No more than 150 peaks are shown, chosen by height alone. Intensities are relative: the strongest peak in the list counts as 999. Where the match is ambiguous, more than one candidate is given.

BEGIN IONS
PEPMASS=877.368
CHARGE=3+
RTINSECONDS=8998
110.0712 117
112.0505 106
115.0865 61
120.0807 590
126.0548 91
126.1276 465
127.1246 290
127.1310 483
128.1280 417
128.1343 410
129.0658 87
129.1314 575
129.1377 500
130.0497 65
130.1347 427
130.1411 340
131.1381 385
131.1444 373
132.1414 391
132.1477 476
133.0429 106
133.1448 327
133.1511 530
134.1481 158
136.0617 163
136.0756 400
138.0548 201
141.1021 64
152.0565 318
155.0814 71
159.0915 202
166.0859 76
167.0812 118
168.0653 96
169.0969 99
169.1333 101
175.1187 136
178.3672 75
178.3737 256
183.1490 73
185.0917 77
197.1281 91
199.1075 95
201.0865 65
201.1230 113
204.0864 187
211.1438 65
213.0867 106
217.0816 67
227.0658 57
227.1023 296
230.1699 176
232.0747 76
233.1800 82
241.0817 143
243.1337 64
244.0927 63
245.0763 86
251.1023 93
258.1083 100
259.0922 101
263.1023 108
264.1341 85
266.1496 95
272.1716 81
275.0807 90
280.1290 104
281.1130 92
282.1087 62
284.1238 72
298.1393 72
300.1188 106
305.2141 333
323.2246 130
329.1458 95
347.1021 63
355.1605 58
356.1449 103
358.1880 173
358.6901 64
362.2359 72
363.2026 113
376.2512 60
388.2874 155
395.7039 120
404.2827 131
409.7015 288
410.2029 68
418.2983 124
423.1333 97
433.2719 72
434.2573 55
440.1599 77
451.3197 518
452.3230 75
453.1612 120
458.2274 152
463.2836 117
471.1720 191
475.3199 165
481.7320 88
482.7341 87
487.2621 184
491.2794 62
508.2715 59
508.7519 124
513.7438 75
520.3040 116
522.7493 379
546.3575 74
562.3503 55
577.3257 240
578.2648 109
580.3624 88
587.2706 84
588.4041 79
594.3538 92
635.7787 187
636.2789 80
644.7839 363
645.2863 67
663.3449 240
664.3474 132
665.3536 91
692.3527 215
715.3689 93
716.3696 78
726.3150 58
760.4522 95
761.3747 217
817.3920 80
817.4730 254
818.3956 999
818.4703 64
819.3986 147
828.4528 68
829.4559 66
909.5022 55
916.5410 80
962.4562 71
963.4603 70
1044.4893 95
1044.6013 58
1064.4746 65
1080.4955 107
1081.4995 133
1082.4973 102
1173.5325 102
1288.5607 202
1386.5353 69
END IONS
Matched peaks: 166.0859 (y(1) +F), 280.1290 (y(2) +N), 440.1599 (y(3) +C[+57.0215]), 1081.4995 (y(10)), 362.2359 (b(1) +[+304.2071]-G), 463.2836 (b(2) +T), 520.3040 (b(3) +G), 577.3257 (b(4) +G), 692.3527 (b(5) +D), 1386.5353 (b(11)), 263.1023 (y(2)-NH3), 423.1333 (y(3)-NH3), 1064.4746 (y(10)-NH3), 761.3747 (b(6)-H3PO4), 818.3956 (b(7)-H3PO4), 1044.4893 (b(9)-H3PO4), 1173.5325 (b(10)-H3PO4), 1288.5607 (b(11)-H3PO4), 258.1083 (internal GAE), 284.1238 (internal GPE), 329.1458 (internal GAEA), 356.1449 (internal PEE), 471.1720 (internal PEED), 120.0807 (immonium F), 133.0429 (immonium C(cam)), 136.0756 (immonium Y), 305.2141 (cleaved tag), 126.1276 (reporter), 127.1246 (reporter), 127.1310 (reporter), 128.1280 (reporter), 128.1343 (reporter), 129.1314 (reporter), 129.1377 (reporter), 130.1347 (reporter), 130.1411 (reporter), 131.1381 (reporter), 131.1444 (reporter), 132.1414 (reporter), 132.1477 (reporter), 133.1448 (reporter), 133.1511 (reporter), 134.1481 (reporter), 819.3986 (b(7)-H3PO4 M+1), 1082.4973 (y(10) M+1)
Proposed peptide: [+304.2071]-GTGGDS[+79.9663]GPEEDYLSLGAEAC[+57.0215]NF (confidence 99%)
Molecular formula: C101[13C]7H162N25[15N]2O45PS
Matched intensity: 50%
Cleavages seen: 10 of 21
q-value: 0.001
Source protein: Synaptopodin-2 (Synpo2, Q91YE8)

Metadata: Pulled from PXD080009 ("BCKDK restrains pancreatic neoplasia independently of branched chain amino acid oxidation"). Species of origin: Mus musculus. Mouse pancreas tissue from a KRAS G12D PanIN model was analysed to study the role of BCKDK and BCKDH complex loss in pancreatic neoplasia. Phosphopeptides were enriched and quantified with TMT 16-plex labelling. Experimental condition: material: pancreas tissue; extract: phosphopeptide enrichment (Fe-NTA). Proteolysis was carried out with trypsin. The peptide ions were fragmented by HCD; the mass spectrometer was Orbitrap Fusion Lumos.